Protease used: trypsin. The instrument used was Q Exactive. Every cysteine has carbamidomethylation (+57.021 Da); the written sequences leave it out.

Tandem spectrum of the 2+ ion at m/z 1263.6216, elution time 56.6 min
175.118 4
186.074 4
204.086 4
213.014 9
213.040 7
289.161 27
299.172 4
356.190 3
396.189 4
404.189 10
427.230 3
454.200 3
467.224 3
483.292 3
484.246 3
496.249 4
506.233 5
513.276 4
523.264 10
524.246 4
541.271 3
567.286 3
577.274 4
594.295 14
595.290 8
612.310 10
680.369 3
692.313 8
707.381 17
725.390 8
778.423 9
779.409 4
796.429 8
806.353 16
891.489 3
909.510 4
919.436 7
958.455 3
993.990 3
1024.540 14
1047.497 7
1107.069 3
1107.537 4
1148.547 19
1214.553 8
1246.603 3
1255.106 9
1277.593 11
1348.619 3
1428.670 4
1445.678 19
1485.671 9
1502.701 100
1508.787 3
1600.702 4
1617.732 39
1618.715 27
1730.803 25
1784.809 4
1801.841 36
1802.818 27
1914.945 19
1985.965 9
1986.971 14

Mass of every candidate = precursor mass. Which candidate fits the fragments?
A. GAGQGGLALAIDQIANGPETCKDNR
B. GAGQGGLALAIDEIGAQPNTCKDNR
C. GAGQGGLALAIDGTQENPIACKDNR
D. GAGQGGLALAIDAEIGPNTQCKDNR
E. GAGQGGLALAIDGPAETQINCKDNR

E, that is, GAGQGGLALAIDGPAETQINCKDNR.

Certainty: 99%
Fragment ions: 175.118 -> y1, 289.161 -> y2, 299.172 -> internal GGLA, 356.190 -> internal QIN, 404.189 -> y3, 513.276 -> a7, 523.264 -> b7-H2O, 524.246 -> b7-NH3, 541.271 -> b7, 594.295 -> b8-H2O, 595.290 -> b8-NH3, 612.310 -> b8, 692.313 -> y5, 707.381 -> b9-H2O, 725.390 -> b9, 778.423 -> b10-H2O, 779.409 -> b10-NH3, 796.429 -> b10, 806.353 -> y6, 891.489 -> b11-H2O, 909.510 -> b11, 919.436 -> y7, 1024.540 -> b12, 1047.497 -> y8, 1107.069 -> y21(2+), 1148.547 -> y9, 1255.106 -> prec-NH3(2+), 1277.593 -> y10, 1348.619 -> y11, 1428.670 -> y12-NH3, 1445.678 -> y12, 1485.671 -> y13-NH3, 1502.701 -> y13, 1600.702 -> y14-NH3, 1617.732 -> y14, 1730.803 -> y15, 1784.809 -> y16-NH3, 1801.841 -> y16, 1914.945 -> y17, 1985.965 -> y18, 1986.971 -> y18 iso1